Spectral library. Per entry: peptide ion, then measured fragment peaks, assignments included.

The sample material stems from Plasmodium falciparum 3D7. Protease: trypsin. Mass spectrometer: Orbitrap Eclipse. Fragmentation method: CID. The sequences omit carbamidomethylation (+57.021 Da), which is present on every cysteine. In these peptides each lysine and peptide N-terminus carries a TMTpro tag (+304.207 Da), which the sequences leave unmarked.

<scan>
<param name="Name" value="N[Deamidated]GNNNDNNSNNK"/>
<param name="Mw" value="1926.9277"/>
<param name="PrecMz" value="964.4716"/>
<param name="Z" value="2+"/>
<productMz>420.242 451.320 565.363 679.406 705.350 766.439 819.392 856.386 880.481 933.438 934.419 941.961 946.953 947.447 977.498 994.524 1048.462 1072.017 1109.551 1162.506 1223.595 1249.538 1337.636 1363.580 1460.598 1474.652 1477.622 1490.689 1491.675 1495.634 1508.701 1623.726 1698.770 1749.777 1753.786 1755.792 1766.800 1767.800 1770.810 1772.816</productMz>
<ab>68.3 9.9 10.4 8.3 5.9 20.0 9.1 10.4 10.6 6.1 46.9 12.7 31.7 64.7 8.1 44.6 9.0 10.8 11.1 13.3 7.7 4.7 4.9 8.2 5.0 5.3 10.9 5.8 41.2 4.0 100.0 6.5 5.2 10.3 6.6 10.7 19.2 24.8 11.6 20.4</ab>
<ann>"b1" "y1" "y2" "y3" "b4" "y4" "b5" "" "y5" "" "b6" "" "" "" "y6-NH3" "y6" "b7" "" "y7" "b8" "y8" "b9" "y9" "b10" "b11-NH3" "" "b11" "y11-H2O" "y11-NH3" "" "y11" "" "" "" "" "" "" "" "" ""</ann>
</scan>
Match confidence: 0.99